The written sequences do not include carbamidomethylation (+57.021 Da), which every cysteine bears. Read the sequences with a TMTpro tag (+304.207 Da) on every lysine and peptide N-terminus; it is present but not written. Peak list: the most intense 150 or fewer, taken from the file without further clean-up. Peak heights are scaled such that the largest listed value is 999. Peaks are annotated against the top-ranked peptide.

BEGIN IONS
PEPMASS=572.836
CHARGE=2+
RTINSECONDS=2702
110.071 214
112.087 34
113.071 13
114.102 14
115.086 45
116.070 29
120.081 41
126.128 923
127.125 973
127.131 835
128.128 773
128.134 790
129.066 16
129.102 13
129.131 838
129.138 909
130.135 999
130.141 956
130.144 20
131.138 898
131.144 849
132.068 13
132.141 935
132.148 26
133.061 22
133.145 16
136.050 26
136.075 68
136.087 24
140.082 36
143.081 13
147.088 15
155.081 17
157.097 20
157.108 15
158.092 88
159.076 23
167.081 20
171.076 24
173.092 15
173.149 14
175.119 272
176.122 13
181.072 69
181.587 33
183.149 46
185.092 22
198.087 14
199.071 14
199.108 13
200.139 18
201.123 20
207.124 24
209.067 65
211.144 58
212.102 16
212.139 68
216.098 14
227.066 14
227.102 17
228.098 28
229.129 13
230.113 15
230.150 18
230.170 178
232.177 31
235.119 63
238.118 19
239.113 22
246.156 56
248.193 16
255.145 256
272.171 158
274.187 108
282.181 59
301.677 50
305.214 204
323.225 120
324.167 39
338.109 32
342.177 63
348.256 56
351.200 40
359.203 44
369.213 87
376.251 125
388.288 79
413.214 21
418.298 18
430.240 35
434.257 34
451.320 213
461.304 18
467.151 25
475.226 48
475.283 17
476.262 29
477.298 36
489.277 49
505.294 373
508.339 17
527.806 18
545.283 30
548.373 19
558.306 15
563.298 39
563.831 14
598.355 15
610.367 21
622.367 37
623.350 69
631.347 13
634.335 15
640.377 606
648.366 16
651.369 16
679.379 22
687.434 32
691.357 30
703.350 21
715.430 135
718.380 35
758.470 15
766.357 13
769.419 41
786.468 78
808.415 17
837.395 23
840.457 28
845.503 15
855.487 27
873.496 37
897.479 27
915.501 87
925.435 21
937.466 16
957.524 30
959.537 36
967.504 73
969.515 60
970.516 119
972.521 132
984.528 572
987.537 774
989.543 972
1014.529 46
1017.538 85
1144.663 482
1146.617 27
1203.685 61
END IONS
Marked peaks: 130.14 reporter, 127.13 reporter, 130.14 reporter, 132.14 reporter, 126.13 reporter, 129.14 reporter, 131.14 reporter, 131.14 reporter, 129.13 reporter, 127.13 reporter, 128.13 reporter, 128.13 reporter, 640.38 y6+, 1144.66 prec+, 505.29 b2+, 175.12 y1+, 255.15 y2-NH3+, 305.21 tag ion, 272.17 y2+, 715.43 b4+, 376.25 b1+, 158.09 y1-NH3+, 369.21 internal PLAS, 786.47 b5+, 623.35 y6-NH3+, 342.18 y3-NH3+, 282.18 internal PLA, 348.26 a1+, 359.20 y3+, 769.42 y7+, 622.37 y6-H2O+, 873.50 b6+, 477.30 a2+, 430.24 y4+, 112.09 imm(R-NH3), 687.43 a4+, 855.49 b6-H2O+, 132.15 reporter, 413.21 y4-NH3+, 130.14 reporter, 133.15 reporter, 157.11 y1-H2O+, 845.50 a6+, 758.47 a5+, 563.83 prec-H2O++, 176.12 y1+ 13C
Peptide matches:
1) AEPLASPR, probability 0.99
Calculated mass: 1143.6573 Da | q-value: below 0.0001 | Source protein: Coiled-coil domain-containing protein 8 homolog (Ccdc8, D3YZV8) | Protein's organism: Mus musculus | Residues the ladder does not order: P3-L4

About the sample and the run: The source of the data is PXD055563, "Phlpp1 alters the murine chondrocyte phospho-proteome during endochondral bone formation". This one is from Mus musculus. Sample conditions: material: chondrocytes; extract: total protein (unenriched); fraction: 09. Proteolytic enzyme: trypsin. Mass spectrometer: Orbitrap Fusion Lumos.